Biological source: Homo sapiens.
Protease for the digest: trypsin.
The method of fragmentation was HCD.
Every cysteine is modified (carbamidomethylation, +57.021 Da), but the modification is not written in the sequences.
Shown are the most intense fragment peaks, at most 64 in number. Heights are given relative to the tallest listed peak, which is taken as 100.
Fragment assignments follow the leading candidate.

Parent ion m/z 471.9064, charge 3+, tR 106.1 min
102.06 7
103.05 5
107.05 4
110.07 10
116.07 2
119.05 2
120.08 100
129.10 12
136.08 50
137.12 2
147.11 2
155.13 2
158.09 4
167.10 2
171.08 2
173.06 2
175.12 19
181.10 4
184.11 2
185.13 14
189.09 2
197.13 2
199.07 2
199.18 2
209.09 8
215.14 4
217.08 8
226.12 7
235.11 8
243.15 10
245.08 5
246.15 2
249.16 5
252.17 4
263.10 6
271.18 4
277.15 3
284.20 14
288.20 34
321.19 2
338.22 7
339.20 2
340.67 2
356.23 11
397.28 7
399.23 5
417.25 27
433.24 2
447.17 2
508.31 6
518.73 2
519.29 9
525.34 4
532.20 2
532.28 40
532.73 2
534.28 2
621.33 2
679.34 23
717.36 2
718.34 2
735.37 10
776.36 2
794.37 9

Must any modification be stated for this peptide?
No.

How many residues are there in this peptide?
It has 11 residues.

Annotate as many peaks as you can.
120.08 (F immonium); 136.08 (Y immonium); 532.28 (y_4); 288.20 (y_2); 417.25 (y_3); 679.34 (y_5); 175.12 (y_1); 356.23 (b_3); 735.37 (b_6); 243.15 (b_2); 794.37 (y_6); 519.29 (b_4); 217.08 (int. TD); 235.11 (int. DF-CO); 338.22 (b_3-H2O); 226.12 (b_2-NH3); 102.06 (E immonium); 263.10 (int. DF); 399.23 (y_3-H2O); 245.08 (int. DE); 158.09 (y_1-NH3); 271.18 (y_2-NH3); 717.36 (b_6-H2O); 199.07 (int. TD-H2O); 718.34 (b_6-NH3); 776.36 (y_6-H2O); 189.09 (int. TD-CO); 339.20 (b_3-NH3)

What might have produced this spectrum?
NKLYTDFDEIR (high, 99%)

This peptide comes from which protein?
Dynamin-1-like protein (DNM1L, O00429), residues 98 to 108.

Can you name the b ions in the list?
b2, b3, b4 and b6.

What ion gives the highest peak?
mz=120.08; ion=F immonium; description=the immonium ion of phenylalanine

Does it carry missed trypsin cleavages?
1 missed: after K2.